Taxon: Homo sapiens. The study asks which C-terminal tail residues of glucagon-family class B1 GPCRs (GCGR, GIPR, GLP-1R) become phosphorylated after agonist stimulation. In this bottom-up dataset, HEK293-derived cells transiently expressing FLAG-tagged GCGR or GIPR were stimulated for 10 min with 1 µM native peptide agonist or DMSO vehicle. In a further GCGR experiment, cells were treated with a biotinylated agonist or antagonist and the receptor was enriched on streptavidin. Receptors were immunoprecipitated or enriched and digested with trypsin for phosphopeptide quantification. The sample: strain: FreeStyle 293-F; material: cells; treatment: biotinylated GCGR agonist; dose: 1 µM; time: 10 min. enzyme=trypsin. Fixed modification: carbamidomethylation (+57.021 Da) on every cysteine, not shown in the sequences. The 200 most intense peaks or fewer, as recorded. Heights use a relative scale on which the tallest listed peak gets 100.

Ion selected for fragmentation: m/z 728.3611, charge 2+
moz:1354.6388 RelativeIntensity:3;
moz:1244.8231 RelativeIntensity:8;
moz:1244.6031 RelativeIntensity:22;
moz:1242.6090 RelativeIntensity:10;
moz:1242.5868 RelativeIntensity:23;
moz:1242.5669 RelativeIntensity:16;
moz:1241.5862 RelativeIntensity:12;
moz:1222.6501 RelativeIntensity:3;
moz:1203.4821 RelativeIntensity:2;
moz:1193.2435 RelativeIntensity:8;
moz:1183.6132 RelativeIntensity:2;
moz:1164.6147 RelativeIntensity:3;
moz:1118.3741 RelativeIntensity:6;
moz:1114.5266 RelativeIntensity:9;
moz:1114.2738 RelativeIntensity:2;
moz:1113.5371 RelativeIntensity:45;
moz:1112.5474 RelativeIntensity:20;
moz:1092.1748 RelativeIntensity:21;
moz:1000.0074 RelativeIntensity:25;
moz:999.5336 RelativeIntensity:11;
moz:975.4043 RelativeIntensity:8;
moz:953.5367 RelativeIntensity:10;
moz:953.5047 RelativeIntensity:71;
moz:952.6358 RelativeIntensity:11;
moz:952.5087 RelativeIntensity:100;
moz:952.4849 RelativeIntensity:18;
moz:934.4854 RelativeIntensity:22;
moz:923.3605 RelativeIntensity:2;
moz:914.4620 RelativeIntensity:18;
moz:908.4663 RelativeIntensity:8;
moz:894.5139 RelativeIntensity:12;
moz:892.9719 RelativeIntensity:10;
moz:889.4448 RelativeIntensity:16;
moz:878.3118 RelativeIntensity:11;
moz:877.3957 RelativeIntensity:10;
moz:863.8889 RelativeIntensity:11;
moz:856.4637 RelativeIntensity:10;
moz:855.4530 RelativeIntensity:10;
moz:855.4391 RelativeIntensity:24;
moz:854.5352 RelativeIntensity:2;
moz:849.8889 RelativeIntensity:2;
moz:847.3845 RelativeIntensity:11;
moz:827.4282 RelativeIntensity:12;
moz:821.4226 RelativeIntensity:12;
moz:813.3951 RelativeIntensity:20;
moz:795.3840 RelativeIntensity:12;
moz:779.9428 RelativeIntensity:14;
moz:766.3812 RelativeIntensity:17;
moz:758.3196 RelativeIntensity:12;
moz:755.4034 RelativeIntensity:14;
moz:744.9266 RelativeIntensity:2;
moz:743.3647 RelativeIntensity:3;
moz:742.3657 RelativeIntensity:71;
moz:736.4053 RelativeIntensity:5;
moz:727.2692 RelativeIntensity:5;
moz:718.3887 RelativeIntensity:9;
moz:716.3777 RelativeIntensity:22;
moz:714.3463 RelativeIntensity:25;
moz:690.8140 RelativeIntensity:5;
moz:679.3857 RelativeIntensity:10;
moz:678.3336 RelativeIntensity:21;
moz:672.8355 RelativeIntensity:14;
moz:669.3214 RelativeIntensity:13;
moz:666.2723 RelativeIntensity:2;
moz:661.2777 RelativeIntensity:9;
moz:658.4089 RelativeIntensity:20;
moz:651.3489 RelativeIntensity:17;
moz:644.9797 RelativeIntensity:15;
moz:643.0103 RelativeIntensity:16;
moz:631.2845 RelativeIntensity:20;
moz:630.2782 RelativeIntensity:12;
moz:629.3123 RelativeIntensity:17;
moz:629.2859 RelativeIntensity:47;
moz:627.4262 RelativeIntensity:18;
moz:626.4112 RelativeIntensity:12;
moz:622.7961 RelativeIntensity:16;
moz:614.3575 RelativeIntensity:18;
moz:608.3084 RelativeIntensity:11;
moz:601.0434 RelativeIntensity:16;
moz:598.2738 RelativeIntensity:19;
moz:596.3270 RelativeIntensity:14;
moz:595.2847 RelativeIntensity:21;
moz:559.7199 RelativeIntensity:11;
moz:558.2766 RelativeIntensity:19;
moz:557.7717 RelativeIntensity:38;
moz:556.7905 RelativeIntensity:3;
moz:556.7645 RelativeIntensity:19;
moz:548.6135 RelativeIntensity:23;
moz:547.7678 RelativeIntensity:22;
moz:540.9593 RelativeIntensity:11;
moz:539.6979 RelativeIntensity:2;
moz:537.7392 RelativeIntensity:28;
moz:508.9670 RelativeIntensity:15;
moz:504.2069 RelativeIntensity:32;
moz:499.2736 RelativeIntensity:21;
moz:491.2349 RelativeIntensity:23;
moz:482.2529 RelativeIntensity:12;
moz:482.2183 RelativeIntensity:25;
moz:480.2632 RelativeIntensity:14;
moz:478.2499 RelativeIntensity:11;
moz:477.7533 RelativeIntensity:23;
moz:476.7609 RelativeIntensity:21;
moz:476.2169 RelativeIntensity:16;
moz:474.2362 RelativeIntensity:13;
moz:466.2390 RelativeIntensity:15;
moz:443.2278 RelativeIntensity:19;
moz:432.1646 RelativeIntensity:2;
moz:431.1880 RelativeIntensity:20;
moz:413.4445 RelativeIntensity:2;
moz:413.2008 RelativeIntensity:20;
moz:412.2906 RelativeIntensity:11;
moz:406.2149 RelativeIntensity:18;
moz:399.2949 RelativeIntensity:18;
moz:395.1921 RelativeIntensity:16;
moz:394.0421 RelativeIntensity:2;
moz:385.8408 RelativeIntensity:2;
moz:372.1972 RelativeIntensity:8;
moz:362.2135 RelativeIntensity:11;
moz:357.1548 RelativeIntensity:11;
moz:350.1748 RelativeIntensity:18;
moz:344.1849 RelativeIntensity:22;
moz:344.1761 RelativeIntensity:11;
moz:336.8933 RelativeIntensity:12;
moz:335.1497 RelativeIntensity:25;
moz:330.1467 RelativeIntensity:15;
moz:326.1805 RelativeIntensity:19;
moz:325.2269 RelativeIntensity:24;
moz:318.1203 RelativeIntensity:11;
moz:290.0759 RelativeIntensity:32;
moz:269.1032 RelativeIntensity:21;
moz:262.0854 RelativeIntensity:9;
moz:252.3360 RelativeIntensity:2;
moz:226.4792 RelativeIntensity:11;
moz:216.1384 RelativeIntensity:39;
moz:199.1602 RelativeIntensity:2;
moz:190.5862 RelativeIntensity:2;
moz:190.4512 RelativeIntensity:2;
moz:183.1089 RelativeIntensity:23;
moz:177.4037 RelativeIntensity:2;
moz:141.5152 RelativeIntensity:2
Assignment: TLECPIIFFCR
Reliability: very strong, 99%
Modifications: only the fixed ones
Molecular formula: C66H102N16O17S2
Precursor mass error: +1.8 ppm
Share of listed intensity explained: 26%
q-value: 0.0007
Organism: Homo sapiens
Observed mass: 1454.708 Da
Specificity: one end was not made by the enzyme
Order not shown by the fragments: C10-R11
What each peak is: 952.51: y7, 742.37: y5, 953.50: y7 isotope, 629.29: y4, 504.21: b4, 335.15: y2, 714.35: b6, 482.22: y3, 344.18: b3, 476.76: y7^2+, 1112.55: y8, 556.76: y8^2+, 476.22: a4, 669.32: y10-NH3^2+, 827.43: b7, 1241.59: y9, 318.12: y2-NH3, 855.45: y6, 856.46: y6 isotope, 1354.64: y10, 743.36: y5 isotope